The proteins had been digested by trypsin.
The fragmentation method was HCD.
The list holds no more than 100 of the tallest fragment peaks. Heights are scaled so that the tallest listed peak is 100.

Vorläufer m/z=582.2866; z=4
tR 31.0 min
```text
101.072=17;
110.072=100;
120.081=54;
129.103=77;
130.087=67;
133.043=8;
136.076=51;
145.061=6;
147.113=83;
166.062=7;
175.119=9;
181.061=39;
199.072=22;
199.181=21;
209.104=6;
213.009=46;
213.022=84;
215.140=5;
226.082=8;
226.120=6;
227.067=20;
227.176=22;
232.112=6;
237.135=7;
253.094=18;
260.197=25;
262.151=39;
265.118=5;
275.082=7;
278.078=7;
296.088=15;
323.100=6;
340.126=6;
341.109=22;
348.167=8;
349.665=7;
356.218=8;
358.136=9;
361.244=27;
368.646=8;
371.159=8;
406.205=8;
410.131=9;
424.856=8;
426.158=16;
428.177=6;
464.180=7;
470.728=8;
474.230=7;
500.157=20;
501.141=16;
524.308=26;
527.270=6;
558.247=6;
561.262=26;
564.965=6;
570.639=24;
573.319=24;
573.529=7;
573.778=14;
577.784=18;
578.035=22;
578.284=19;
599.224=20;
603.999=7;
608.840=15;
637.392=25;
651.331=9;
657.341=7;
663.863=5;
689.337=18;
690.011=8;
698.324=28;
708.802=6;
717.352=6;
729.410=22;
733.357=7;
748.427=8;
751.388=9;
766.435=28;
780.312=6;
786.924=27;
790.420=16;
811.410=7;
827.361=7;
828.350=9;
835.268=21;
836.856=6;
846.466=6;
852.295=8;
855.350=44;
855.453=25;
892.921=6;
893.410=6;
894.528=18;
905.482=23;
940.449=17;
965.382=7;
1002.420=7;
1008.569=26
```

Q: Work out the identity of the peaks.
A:
  147.113 y1 +K
  260.197 y2 +I
  361.244 y3 +T
  524.308 y4 +Y
  637.392 y5 +I
  766.435 y6 +E
  894.528 y7 +K
  1008.569 y8 +N
  573.319 y9^2 +H
  608.840 y10^2 +A
  729.410 y12^2 +LQ
  786.924 y13^2 +D
  855.453 y14^2 +H
  570.639 y14^3
  733.357 y18^3
  358.136 b3 +QDN
  129.103 y1-18
  130.087 y1-17
  748.427 y6-18
  663.863 y11-18^2
  226.082 b2-18
  227.067 b2-17
  340.126 b3-18
  341.109 b3-17
  500.157 b4-18
  501.141 b4-17
  599.224 b5-18
  368.646 b6-18^2
  852.295 b7-17
  426.158 b7-18^2
  965.382 b8-17
  836.856 b14-17^2
  893.410 b15-17^2
  101.072 a1
  577.784 p-18^4
  578.035 p-17^4
  209.104 AH internal
  215.140 TI internal
  237.135 VH internal
  253.094 HD internal
  265.118 YT internal
  275.082 NC[Carbamidomethyl] internal
  110.072 H immonium
  133.043 C(cam) immonium
  136.076 Y immonium
  578.284 p-17^4 isotope

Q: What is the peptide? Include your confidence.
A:
1. QDNC[Carbamidomethyl]VHDLQAHNKEIYTIK | 0.99

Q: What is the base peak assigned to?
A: The signal at m/z 110.072 corresponds to H immonium, namely the immonium ion of histidine.

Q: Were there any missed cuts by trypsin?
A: 1 in total, after K13.

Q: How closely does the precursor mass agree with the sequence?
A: Calculated m/z: 582.2866; error: 0.0 ppm.

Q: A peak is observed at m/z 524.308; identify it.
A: The ion at m/z 524.308 is y4, corresponding to the last 4 residues (YTIK), charge 1+.